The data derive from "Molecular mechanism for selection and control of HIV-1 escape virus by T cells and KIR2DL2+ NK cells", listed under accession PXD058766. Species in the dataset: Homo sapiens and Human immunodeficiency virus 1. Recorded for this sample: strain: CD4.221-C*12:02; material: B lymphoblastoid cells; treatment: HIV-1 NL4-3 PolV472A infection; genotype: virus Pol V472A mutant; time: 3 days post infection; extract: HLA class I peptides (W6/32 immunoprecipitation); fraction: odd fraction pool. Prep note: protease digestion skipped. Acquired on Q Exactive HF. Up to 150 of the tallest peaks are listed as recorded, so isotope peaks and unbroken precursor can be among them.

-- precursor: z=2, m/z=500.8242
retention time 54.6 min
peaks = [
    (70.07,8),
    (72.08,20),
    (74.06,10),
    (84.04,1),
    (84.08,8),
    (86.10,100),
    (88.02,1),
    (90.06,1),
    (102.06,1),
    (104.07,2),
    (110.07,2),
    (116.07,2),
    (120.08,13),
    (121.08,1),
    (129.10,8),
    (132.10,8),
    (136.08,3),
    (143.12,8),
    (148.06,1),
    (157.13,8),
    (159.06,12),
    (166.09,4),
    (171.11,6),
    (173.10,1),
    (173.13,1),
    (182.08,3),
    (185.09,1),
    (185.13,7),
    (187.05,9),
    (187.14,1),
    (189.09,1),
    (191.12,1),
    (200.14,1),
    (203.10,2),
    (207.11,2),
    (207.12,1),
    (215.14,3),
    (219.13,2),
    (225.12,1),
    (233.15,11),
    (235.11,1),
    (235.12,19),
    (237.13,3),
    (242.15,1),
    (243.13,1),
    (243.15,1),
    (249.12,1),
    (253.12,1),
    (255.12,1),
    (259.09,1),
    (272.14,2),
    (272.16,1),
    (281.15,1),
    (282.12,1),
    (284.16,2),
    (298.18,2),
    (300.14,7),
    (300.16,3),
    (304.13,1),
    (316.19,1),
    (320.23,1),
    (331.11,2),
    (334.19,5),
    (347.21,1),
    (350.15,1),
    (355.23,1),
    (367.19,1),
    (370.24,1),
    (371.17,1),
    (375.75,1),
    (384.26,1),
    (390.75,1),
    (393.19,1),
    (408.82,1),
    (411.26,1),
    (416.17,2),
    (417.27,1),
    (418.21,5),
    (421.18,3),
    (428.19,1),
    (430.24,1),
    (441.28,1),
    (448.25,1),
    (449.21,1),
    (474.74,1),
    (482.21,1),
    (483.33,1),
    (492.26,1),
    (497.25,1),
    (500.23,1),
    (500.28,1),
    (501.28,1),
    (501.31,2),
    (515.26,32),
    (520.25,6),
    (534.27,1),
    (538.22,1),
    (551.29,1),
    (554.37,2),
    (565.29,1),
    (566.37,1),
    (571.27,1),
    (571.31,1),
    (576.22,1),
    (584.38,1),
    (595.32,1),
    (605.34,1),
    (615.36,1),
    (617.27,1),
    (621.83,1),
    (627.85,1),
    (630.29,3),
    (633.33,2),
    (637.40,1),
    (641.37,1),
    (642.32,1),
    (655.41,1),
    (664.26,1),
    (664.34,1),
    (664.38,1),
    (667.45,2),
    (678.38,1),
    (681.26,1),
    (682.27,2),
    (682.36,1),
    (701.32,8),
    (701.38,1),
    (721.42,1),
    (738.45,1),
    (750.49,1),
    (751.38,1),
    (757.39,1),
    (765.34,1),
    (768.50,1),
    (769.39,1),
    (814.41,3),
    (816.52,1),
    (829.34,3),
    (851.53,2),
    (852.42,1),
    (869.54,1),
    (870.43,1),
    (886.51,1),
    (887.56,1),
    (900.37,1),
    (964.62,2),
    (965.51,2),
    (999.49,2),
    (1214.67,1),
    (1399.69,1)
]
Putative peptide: IAKAGILTTL
P(correct): 0.99
PTMs: none; Formula: C46H85N11O13; Calculated mass: 999.6328 Da; Precursor error: +1.0 ppm; Intensity explained: 37%; Backbone bonds with an ion: 8 of 9; Species: Homo sapiens; Measured neutral mass: 999.634 Da
Labelled peaks: 74.06: immonium T; 84.08: immonium K-NH3; 86.10: immonium L/I; 132.10: y1+; 157.13: a2+; 185.13: b2+; 215.14: y2-H2O+; 233.15: y2+; 242.15: internal AGI; 316.19: y3-H2O+; 355.23: internal AGIL; 370.24: internal KAGI; 375.75: b8-H2O++; 384.26: b4+; 441.28: b5+; 554.37: b6+; 667.45: b7+; 750.49: b8-H2O+; 768.50: b8+; 816.52: y8+; 851.53: b9-H2O+; 869.54: b9+; 887.56: y9+
Probable second peptide in the scan: KAFTFSSTL/2 at m/z 501.27, with 200.14: b2+; 347.21: b3+; 448.25: b4+; 595.32: b5+; 682.36: b6+; 769.39: b7+; 870.43: b8+